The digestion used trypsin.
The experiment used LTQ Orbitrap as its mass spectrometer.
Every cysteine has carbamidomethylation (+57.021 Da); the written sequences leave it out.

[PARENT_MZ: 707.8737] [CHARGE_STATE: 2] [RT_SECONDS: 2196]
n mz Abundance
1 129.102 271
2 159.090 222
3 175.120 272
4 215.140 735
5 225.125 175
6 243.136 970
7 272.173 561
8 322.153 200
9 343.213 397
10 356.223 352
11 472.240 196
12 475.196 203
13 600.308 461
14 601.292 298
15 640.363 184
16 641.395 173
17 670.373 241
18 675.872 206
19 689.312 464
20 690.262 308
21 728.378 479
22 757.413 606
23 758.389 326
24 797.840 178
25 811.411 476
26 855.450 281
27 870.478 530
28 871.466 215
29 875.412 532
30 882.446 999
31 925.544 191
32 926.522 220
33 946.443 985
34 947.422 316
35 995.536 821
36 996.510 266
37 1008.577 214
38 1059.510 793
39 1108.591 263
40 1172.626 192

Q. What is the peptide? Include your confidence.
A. ELILAM(+15.99)QQEAPR
Certainty: 99%
Competing matches: nothing close

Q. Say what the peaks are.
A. 175.120 [y1], 215.140 [a2], 225.125 [b2-H2O], 243.136 [b2], 272.173 [y2], 343.213 [y3], 356.223 [b3], 600.308 [y5], 728.378 [y6], 811.411 [y7-CH4SO], 875.412 [y7], 882.446 [y8-CH4SO], 946.443 [y8], 995.536 [y9-CH4SO], 1059.510 [y9], 1172.626 [y10]

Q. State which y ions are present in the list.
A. y1, y2, y3, y5, y6, y7, y8, y9 and y10.

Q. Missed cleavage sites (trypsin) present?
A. No, none.